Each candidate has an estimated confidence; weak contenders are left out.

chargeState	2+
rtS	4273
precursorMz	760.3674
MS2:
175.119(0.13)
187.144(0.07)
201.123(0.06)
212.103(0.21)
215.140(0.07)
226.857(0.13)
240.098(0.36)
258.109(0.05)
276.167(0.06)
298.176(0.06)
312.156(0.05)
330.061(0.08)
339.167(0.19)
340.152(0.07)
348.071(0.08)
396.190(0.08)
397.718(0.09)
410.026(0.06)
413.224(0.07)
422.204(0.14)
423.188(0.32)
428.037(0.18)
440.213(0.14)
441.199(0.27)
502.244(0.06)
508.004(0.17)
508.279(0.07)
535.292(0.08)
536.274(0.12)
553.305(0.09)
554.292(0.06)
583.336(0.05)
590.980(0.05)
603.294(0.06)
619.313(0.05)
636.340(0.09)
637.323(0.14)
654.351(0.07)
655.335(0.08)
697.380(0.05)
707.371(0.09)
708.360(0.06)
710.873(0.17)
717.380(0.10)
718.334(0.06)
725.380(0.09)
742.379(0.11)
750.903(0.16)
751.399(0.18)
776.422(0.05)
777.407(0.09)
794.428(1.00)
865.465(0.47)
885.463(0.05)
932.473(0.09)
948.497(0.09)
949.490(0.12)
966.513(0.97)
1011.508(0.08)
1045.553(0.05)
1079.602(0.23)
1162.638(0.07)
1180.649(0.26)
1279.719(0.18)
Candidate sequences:
1. NTDGSLTLELEDGR: 0.90
Formula: C61H102N18O27
Explained intensity: 3%
Cleavages seen: 4 of 13
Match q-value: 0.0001
Protein's organism: Escherichia coli
Observed mass: 1518.720 Da
Peak identities: 175.119 is y1, 932.473 is y8, 718.334 is y6, 1045.553 is y9

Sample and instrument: Organism: Escherichia coli. Sample conditions: material: cells. Proteins were proteolysed with trypsin. The data were collected using HCD fragmentation.